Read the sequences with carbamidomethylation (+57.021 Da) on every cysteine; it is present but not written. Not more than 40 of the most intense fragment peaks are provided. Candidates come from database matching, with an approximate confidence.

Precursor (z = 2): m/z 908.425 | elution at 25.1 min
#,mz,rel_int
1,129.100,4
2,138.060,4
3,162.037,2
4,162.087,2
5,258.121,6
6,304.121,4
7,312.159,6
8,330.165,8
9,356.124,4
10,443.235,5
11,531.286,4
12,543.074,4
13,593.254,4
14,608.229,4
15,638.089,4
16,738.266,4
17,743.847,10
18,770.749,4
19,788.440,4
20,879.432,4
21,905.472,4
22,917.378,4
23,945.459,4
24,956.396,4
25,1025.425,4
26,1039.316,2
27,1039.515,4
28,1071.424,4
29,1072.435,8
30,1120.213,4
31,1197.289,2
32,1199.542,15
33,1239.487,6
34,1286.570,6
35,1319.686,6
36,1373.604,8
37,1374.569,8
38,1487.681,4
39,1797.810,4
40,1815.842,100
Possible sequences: {"DTLLSSKDSAEMYAER": "90%"}
Mods: none
Share of listed intensity explained: 53%
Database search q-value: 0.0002
Organism: Cucumis melo
Neutral mass: 1814.835 Da
Stretches of unproven order: D1-L3, D8-R16
Fragment assignments:
1815.842  precursor
1199.542  y10
743.847  y13^2
1373.604  y12
330.165  b3
1286.570  y11
312.159  b3-18
1071.424  y9

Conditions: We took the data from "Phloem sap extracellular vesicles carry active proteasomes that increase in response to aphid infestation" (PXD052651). Sample organism: Cucumis melo var. momordica. Experimental condition: material: phloem sap extracellular vesicles. The sample was digested using trypsin. The instrument in this experiment was TripleTOF 5600.